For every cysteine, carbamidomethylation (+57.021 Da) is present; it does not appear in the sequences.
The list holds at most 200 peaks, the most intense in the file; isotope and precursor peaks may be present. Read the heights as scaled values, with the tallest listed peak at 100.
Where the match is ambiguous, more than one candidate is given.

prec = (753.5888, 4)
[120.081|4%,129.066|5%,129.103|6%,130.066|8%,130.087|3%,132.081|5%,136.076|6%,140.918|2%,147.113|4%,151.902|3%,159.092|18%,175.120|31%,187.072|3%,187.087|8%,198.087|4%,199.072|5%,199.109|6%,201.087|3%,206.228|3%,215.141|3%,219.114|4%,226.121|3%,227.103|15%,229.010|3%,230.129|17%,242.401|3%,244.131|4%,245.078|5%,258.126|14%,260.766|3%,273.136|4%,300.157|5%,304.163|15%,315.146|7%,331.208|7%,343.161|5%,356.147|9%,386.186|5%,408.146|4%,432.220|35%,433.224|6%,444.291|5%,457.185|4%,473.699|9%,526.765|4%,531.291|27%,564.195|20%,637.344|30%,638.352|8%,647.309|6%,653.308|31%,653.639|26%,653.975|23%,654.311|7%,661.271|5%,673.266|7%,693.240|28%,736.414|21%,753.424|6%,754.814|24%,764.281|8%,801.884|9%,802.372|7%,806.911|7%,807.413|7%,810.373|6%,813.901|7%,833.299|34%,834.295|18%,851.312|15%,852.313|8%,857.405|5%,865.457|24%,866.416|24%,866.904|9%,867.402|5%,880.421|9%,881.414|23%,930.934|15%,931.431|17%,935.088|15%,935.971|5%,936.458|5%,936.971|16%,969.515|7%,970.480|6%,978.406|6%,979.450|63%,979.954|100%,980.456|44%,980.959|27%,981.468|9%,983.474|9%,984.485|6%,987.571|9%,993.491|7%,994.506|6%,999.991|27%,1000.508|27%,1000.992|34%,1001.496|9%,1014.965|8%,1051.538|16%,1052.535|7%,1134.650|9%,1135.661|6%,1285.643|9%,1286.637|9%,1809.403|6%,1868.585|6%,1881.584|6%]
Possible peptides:
- [Carbamyl]-SSSYDEASLAPEETTDSFWEVGNYKR (confidence 0.90)
Modifications: carbamylation on the N-terminus
Formula: C130H187N33O50
Theoretical neutral mass: 3010.3105 Da
Mass error: +5.2 ppm
Matched intensity: 44%
Backbone bonds with an ion: 12 of 25
Protein: Protein kinase C and casein kinase substrate in neurons protein 1 (PACSIN1, Q9BY11)
Location: 2-27
Taxon: Homo sapiens
Precursor neutral mass: 3010.326 Da
Annotated peaks: 175.120 is y1, 637.344 is y5, 736.414 is y6, 865.457 is y7, 1051.538 is y8, 1285.643 is y10, 801.884 is y13^2, 866.416 is y14^2, 930.934 is y15^2, 979.450 is y16^2, 653.308 is y16^3, 1014.965 is y17^2, 810.373 is y21^3, 857.405 is y14-H2O^2, 356.147 is PEE internal, 120.081 is immonium F, 136.076 is immonium Y, 159.092 is immonium W, 638.352 is y5 13C, 653.639 is y16^3 13C, 653.975 is y16^3 13C2, 654.311 is y16^3 13C3, 931.431 is y15^2 13C, 979.954 is y16^2 13C, 980.456 is y16^2 13C2, 980.959 is y16^2 13C3, 1052.535 is y8 13C, 1286.637 is y10 13C

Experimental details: Organism(s): Homo sapiens. For digestion, trypsin was used. Fragmentation | HCD.